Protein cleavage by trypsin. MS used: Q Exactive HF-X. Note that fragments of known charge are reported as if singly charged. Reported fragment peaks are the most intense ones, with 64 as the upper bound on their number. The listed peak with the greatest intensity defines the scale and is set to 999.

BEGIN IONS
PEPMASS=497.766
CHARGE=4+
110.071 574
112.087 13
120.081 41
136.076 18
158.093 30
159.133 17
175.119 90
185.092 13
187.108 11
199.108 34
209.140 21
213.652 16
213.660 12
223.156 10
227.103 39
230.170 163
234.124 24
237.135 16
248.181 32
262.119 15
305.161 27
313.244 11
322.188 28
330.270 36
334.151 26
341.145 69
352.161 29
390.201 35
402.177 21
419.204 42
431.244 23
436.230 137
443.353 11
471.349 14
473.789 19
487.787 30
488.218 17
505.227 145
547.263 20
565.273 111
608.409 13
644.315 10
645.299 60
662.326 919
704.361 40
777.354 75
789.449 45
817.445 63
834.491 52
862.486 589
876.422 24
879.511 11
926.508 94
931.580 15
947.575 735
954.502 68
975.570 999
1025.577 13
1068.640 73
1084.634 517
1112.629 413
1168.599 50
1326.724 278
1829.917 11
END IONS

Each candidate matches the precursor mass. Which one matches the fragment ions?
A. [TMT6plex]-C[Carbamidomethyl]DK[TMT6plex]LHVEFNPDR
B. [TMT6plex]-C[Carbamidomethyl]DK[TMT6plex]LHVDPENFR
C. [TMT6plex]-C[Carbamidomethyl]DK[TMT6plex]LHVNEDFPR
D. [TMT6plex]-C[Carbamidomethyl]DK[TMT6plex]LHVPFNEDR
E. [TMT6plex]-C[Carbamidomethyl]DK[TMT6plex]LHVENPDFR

[TMT6plex]-C[Carbamidomethyl]DK[TMT6plex]LHVDPENFR (B). Compare the matched b and y ions: 8 for A, 13 for B, 8 for C, 8 for D and 9 for E.

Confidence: 0.99
Matched peaks:
y1+ +R	175.119
y2+ +F	322.188
y3+ +N	436.230
y4+ +E	565.273
y5+ +P	662.326
y6+ +D	777.354
y7+ +V	876.422
b1+ +[TMT6plex]-C[Carbamidomethyl]	390.201
b2+ +D	505.227
b3+ +K[TMT6plex]	862.486
b4+ +L	975.570
b5+ +H	1112.629
b7+ +VD	1326.724
y1-NH3+	158.093
y2-NH3+	305.161
y3-NH3+	419.204
y4-H2O+	547.263
y5-H2O+	644.315
y5-NH3+	645.299
a3+	834.491
a4+	947.575
a5+	1084.634
PE-CO internal	199.108
HV-CO internal	209.140
PE internal	227.103
NF-CO internal	234.124
HV internal	237.135
NF internal	262.119
PEN internal	341.145
HVD internal	352.161
K[TMT6plex]L-CO internal	443.353
K[TMT6plex]L internal	471.349
PENF internal	488.218
K[TMT6plex]LH internal	608.409
immonium H	110.071
immonium R-NH3	112.087
immonium F	120.081
intact tag	230.170